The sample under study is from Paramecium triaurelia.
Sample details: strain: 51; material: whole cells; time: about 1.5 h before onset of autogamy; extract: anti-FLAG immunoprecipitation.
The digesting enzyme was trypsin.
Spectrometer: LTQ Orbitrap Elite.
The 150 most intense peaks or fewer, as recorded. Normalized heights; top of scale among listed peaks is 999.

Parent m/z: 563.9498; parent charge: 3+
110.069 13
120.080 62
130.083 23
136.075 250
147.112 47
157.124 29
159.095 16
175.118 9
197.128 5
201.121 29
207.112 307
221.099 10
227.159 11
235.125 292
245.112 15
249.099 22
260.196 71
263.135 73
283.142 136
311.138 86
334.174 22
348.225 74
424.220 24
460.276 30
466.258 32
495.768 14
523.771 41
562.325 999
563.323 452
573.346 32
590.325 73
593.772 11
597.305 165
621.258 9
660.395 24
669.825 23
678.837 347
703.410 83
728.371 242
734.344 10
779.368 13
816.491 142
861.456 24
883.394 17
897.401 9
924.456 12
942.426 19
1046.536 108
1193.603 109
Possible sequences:
1. AYVYFDDKDIAELK (prob. 0.99)
Modifications: none | Theoretical neutral mass: 1688.8298 Da | Precursor mass error: -1.3 ppm | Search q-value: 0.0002 | From protein: Uncharacterized protein (POCTA_138.1.T0030431, A0A8S1RZB4) | Location: 5947-5960
Fragment ions:
- 120.08: imm(F)
- 136.08: imm(Y)
- 147.11: y1
- 207.11: a2
- 260.20: y2
- 283.14: YF-CO internal
- 311.14: YF internal
- 334.17: b3
- 460.28: y4
- 466.26: y8²⁺
- 523.77: y9²⁺
- 597.31: y10²⁺
- 669.83: y11-H2O²⁺
- 678.84: y11²⁺
- 728.37: y12²⁺
- 1046.54: y9
- 1193.60: y10